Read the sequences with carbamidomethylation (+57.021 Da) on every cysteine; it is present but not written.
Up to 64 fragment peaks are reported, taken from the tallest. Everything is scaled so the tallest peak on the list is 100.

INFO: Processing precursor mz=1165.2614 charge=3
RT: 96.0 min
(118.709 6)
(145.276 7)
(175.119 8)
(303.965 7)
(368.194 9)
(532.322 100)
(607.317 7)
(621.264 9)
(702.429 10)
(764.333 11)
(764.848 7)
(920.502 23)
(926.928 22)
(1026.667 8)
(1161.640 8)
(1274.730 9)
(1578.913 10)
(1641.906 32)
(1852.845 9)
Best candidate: LQVEHPCTEM[+15.9949]VADVNLPAAQLQIAM[+15.9949]GIPLFR
Certainty: probable, 90%
Other possibilities: none found
Precursor error: +1.6 ppm
Share of listed intensity explained: 81%
Source protein: Acetyl-CoA carboxylase 1 (Acaca, Q5SWU9)
Location: 441-471
Species: Mus musculus
Precursor neutral mass: 3492.762 Da
Residues whose order the peaks leave open: L1-H5, P6-M10, V11-L16, P17-Q20, Q22-I23, A24-M25, G26-I27, P28-F30
Assignments:
175.12,y1
532.32,y4
702.43,y6
920.50,y8
1161.64,y10
1274.73,y11
1641.91,y15
607.32,b5
621.26,b10^2+
1852.85,b16
926.93,b16^2+
368.19,PAAQ internal

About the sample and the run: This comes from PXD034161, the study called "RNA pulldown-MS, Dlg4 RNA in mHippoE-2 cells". The sample was sourced from Mus musculus. Sample conditions: strain: mHippoE-2; material: hippocampal cell line lysate; extract: RNA pulldown, streptavidin-agarose, biotin elution. Proteins were cut into peptides with trypsin. Spectrometer: Q Exactive HF.